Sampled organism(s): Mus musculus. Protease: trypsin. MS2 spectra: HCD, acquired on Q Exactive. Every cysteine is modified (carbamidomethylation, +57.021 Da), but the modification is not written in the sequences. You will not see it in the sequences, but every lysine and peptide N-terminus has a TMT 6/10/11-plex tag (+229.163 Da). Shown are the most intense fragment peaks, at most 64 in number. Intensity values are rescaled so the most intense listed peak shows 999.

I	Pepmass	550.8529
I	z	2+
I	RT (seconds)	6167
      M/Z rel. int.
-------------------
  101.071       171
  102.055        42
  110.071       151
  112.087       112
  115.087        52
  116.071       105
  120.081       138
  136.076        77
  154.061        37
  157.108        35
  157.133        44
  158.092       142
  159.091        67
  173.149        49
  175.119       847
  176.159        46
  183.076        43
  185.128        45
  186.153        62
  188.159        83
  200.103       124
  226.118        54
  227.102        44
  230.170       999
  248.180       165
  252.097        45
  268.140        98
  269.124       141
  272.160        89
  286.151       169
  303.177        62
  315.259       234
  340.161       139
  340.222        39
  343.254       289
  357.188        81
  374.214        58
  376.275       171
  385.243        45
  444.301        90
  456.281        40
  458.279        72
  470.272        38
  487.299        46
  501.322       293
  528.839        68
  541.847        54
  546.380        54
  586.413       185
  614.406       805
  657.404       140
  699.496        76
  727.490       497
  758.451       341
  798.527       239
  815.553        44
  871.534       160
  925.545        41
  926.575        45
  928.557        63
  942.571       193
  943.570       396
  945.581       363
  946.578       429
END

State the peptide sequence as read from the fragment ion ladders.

In neutral form, the 2+ precursor at m/z 550.8529 has a mass of 1099.691 Da.

y series, read from the C-terminus, beginning at water plus a proton (19.018):
y1 175.119: +156.101 = R
y2 303.177: +128.058 = Q
y3 374.214: +71.037 = A
y4 487.299: +113.085 = L/I
y6 657.404: +170.105 = possibly A + V, or G + L/I (order not shown)
y7 758.451: +101.047 = T
Last y ion to MH+: 342.25 = L/I with the terminal +229.16

b series | from N-terminus | start H+ (1.007):
b1 343.254: +342.247 = L/I with the terminal +229.16
b2 444.301: +101.047 = T
b3 501.322: +57.021 = G
b4 614.406: +113.084 = L/I
b5 727.490: +113.084 = L/I
b6 798.527: +71.037 = A
From the final b ion to the full peptide (MH+, water subtracted): 284.16 = possibly Q + R (order not shown)

Peptide matched to the spectrum: LTGLLAQR, computed mass 1099.692 Da. These steps cannot tell L from I.

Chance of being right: 0.99
Fragment assignments: 101.071 (imm Q), 112.087 (imm R-NH3), 157.108 (y1-H2O), 157.133 (LA-CO internal), 158.092 (y1-NH3), 175.119 (y1), 185.128 (LA internal), 200.103 (AQ internal), 230.170 (intact tag), 272.160 (TGL internal), 286.151 (y2-NH3), 303.177 (y2), 315.259 (a1), 343.254 (b1), 357.188 (y3-NH3), 374.214 (y3), 385.243 (TGLL internal), 444.301 (b2), 470.272 (y4-NH3), 487.299 (y4), 501.322 (b3), 541.847 (parent-H2O^2+), 586.413 (a4), 614.406 (b4), 657.404 (y6), 699.496 (a5), 727.490 (b5), 758.451 (y7), 798.527 (b6)